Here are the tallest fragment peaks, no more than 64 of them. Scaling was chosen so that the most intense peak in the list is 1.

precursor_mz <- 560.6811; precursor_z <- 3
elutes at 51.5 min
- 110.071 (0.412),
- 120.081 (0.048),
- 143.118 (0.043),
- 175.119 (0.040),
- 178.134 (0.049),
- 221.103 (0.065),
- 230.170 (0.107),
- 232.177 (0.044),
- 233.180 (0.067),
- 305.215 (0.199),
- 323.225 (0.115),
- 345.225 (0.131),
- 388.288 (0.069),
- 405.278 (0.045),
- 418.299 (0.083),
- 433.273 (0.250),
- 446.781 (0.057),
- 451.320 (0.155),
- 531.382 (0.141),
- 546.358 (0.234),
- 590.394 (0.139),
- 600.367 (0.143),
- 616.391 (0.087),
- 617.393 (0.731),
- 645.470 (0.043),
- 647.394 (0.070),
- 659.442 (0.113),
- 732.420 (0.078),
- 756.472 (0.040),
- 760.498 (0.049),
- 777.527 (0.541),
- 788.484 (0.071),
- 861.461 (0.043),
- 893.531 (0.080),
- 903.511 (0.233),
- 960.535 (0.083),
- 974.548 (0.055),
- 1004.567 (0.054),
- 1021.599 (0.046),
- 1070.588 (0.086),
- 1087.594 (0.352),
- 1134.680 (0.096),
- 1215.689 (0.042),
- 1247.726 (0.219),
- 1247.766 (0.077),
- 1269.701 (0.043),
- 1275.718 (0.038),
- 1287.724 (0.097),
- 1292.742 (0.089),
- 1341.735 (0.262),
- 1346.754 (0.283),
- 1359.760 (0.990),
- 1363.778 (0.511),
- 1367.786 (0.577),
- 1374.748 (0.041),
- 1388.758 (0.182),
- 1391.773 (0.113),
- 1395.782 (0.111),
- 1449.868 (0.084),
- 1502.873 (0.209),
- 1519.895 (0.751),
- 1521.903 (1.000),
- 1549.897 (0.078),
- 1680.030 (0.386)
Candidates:
#1 [TMTpro]-QLLEDGIRK[TMTpro]: 0.99
Molecular formula: C62[13C]14H132N16[15N]4O21
Monoisotopic mass: 1679.0227 Da
Mass error: -0.7 ppm
Bonds covered: 7 of 8
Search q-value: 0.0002
Order not shown by the fragments: I7-R8
Peak annotations:
- 110.071 (0.412) [?],
- 120.081 (0.048) [?],
- 143.118 (0.043) [?],
- 175.119 (0.040) [?],
- 178.134 (0.049) [?],
- 221.103 (0.065) [?],
- 230.170 (0.107) [?],
- 232.177 (0.044) [?],
- 233.180 (0.067) [?],
- 305.215 (0.199) [cleaved tag],
- 323.225 (0.115) [?],
- 345.225 (0.131) [?],
- 388.288 (0.069) [?],
- 405.278 (0.045) [a1],
- 418.299 (0.083) [?],
- 433.273 (0.250) [b1],
- 446.781 (0.057) [y5^2+],
- 451.320 (0.155) [y1],
- 531.382 (0.141) [?],
- 546.358 (0.234) [b2],
- 590.394 (0.139) [y2-NH3],
- 600.367 (0.143) [?],
- 616.391 (0.087) [?],
- 617.393 (0.731) [?],
- 645.470 (0.043) [?],
- 647.394 (0.070) [?],
- 659.442 (0.113) [b3],
- 732.420 (0.078) [?],
- 756.472 (0.040) [?],
- 760.498 (0.049) [y4-NH3],
- 777.527 (0.541) [y4],
- 788.484 (0.071) [b4],
- 861.461 (0.043) [?],
- 893.531 (0.080) [?],
- 903.511 (0.233) [b5],
- 960.535 (0.083) [b6],
- 974.548 (0.055) [?],
- 1004.567 (0.054) [y6-NH3],
- 1021.599 (0.046) [y6],
- 1070.588 (0.086) [?],
- 1087.594 (0.352) [?],
- 1134.680 (0.096) [y7],
- 1215.689 (0.042) [?],
- 1247.726 (0.219) [?],
- 1247.766 (0.077) [y8],
- 1269.701 (0.043) [?],
- 1275.718 (0.038) [?],
- 1287.724 (0.097) [?],
- 1292.742 (0.089) [?],
- 1341.735 (0.262) [?],
- 1346.754 (0.283) [?],
- 1359.760 (0.990) [?],
- 1363.778 (0.511) [?],
- 1367.786 (0.577) [?],
- 1374.748 (0.041) [?],
- 1388.758 (0.182) [?],
- 1391.773 (0.113) [?],
- 1395.782 (0.111) [?],
- 1449.868 (0.084) [?],
- 1502.873 (0.209) [?],
- 1519.895 (0.751) [?],
- 1521.903 (1.000) [?],
- 1549.897 (0.078) [?],
- 1680.030 (0.386) [prec]

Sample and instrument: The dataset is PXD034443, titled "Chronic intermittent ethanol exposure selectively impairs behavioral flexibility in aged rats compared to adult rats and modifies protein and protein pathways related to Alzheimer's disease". The sample originates from Rattus norvegicus. Sample conditions: material: hippocampus; time: aged (70 weeks old at start); tmt mix: ethanol gavage and water gavage rats; fraction: 7. Digestion protease: trypsin. For these measurements the instrument was Q Exactive HF.